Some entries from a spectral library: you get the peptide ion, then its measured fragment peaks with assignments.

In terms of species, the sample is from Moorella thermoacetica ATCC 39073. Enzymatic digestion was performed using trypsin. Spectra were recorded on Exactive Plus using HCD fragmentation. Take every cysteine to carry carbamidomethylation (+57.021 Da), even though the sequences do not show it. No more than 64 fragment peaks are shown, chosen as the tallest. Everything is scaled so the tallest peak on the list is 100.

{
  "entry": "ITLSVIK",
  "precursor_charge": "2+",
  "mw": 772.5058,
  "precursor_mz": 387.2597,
  "productMz": [86.097,84.081,157.133,70.066,175.119,330.694,588.381,183.149,187.144,450.246,72.081,563.329,129.102,111.117,185.128,69.071,215.139,515.747,260.196,559.380,381.190,211.144,147.113,660.434,110.071,70.030,381.524,142.122,446.297,282.181,383.228,120.081,459.205,485.730,315.133,517.345,294.694,336.143,495.290,112.087,506.741,185.164,136.076,345.149,130.086,300.191,201.123,330.529,197.164,197.128,426.761,429.188,74.061,284.160,338.181,544.825,253.088,145.060,199.180,127.087,249.041,315.627,158.092,127.050],
  "ab": [100,38,25,22,14,13,11,10,9,9,8,8,8,7,7,6,6,5,5,5,5,5,5,5,5,4,4,4,4,3,3,3,3,3,3,3,3,3,3,2,2,2,2,2,2,2,2,2,2,2,2,2,2,2,2,2,1,1,1,1,1,1,1,1],
  "annotation": ["Imm-L/I","Imm-K-NH3","","","","","","","a2","","Imm-V","","y1-H2O","","","","b2","","y2","y5","","","y1","y6","","","","","y4","internal LSV-H2O","","","","","","","","","","","","","","","y1-NH3","internal LSV","","","","b2-H2O","","","Imm-T","","","","","","","","","","",""]
}
Estimated probability: 0.99

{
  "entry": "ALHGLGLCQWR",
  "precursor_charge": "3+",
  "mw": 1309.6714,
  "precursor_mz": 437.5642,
  "productMz": [159.113,649.287,489.256,175.119,133.043,549.312,687.446,361.198,110.072,317.705,187.108,129.102,472.230,120.081,201.123,183.149,664.379,632.260,266.683,185.165,662.398,143.118,147.113,159.092,298.212,322.186,379.209,217.137,158.092,258.145,686.445,447.273,389.239,116.017,521.320,446.277,365.192,262.124,630.359,634.403,157.133,245.132,173.129,136.076,185.129,492.293,344.171,130.086,777.462,503.328,276.155,289.096,534.302,471.246,616.411,325.147,114.092,178.064,531.304,195.089,187.144,199.180,478.278,309.192],
  "ab": [100,50,47,46,45,43,39,34,27,24,22,21,17,17,16,15,14,14,14,14,13,13,12,11,11,11,11,11,10,10,9,9,9,9,9,9,9,9,8,8,8,8,7,7,7,7,7,7,7,7,7,7,7,6,6,6,6,6,6,6,6,6,6,6],
  "annotation": ["","y4","y3","y1","Imm-C(cam)","b6","","y2","Imm-H","","","","y3-NH3","","","","","y4-NH3","","","b7","","","Imm-W","","b3","b4","","y1-NH3","","","","","","a6","","internal HGLG","","","a7","a2","y3++","","","b2","b5","y2-NH3","","","","","","","y3-H2O","","y4++","","","b6-H2O","","","","",""]
}
Estimated probability: 0.99

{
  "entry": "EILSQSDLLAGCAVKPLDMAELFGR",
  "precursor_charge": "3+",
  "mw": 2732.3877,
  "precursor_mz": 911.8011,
  "productMz": [1148.573,215.138,243.133,1082.047,1189.595,1276.667,867.932,823.406,924.473,1246.141,832.415,1038.530,1663.830,1137.565,197.128,981.018,1734.860,338.206,216.097,1146.076,1375.738,679.822,657.409,635.398,679.623,225.122,356.217,729.253,657.609,492.293,1446.771,751.664,707.038,201.123,638.838,773.681,751.471,707.240,425.238,702.036,938.435,634.995,684.826,459.198,729.455,801.288,707.439,801.101,289.095,316.149,796.097,685.022,801.502,418.155,680.021,513.226,692.367,756.871,612.982,635.194,701.837,724.254,795.890,657.805],
  "ab": [100,86,51,50,41,32,30,29,21,20,19,19,18,17,17,17,15,14,13,13,12,11,11,11,11,11,11,11,11,10,10,10,10,10,9,9,9,9,9,8,8,8,8,8,8,8,8,7,7,7,7,7,7,6,6,6,6,6,6,6,6,6,6,6],
  "annotation": ["y10","a2","b2","y20++","y22++","y11","y16++","y7","y17++","y23++","y15++","y19++","y15","y21-NH3++","","y18++","y16","b3-H2O","internal SQ","y21++","y12","","","","","b2-H2O","b3","","","y4","y13","","","internal LS","y11++","","","","b4-H2O","","y8","","","","","","","","internal AGC","internal SDL","","","","internal SQSD","","","y6","","","","","","",""]
}
Estimated probability: 0.99

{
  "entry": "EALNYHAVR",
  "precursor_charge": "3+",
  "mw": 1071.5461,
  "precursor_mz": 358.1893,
  "productMz": [86.097,129.102,201.123,157.134,84.081,241.645,155.081,345.224,141.066,175.119,482.284,84.045,110.072,136.076,530.331,380.198,147.113,159.077,772.455,328.169,323.175,183.113,250.118,130.086,229.118,88.040,228.134,500.788,371.684,443.272,187.071,529.336,102.055,386.732,616.369,200.139,120.081,185.129,183.077,115.087,645.344,436.740,271.141,173.128,260.197,329.218,363.171,657.433,385.682,248.034,244.129,226.118,173.092,312.191,112.087,492.273,244.165,315.820,583.316,413.738,337.154,274.187,217.081,356.229],
  "ab": [100,25,22,19,18,14,14,13,13,13,12,11,11,11,10,9,9,8,7,6,6,6,6,6,6,6,5,5,5,5,5,5,5,5,4,4,4,4,4,4,4,4,3,3,3,3,3,3,3,3,3,3,3,3,3,3,3,3,2,2,2,2,2,2],
  "annotation": ["Imm-L/I","","","internal AL-CO","","y4++","","y3","","y1","y4","Imm-E-H2O","Imm-H","Imm-Y","","y6++","","","","","y5++","","","","","","internal LN","","y6-NH3++","","","","a1","","","internal LN-CO","","internal AL","b2-H2O","","y5","y7++","","","","","","","","","","","a2","","Imm-R-NH3","","","","","","","y2","",""]
}
Estimated probability: 0.99